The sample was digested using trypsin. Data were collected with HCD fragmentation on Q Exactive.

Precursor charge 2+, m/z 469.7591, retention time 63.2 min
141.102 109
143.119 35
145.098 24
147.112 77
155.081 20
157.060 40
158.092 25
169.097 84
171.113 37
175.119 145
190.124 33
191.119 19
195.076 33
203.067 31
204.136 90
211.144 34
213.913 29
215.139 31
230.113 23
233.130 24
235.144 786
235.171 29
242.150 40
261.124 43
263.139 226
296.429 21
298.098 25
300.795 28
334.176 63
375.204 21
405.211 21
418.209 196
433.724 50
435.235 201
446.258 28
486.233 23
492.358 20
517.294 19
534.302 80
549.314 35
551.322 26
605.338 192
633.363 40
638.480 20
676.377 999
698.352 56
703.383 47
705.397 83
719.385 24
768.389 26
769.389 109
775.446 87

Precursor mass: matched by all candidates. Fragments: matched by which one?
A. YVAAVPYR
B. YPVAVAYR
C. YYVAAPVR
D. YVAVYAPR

A; YVAAVPYR.

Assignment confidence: very strong, 99%
Interpreted peaks:
ion	m/z
y6	676.377
a2	235.144
b2	263.139
y3	435.235
y3-NH3	418.209
y5	605.338
y1	175.119
y7	775.446
y4	534.302
b3	334.176
internal PY	261.124
internal VAA	242.150
internal VA	171.113
internal VA-CO	143.119
y1-NH3	158.092
internal PY-CO	233.130
b4	405.211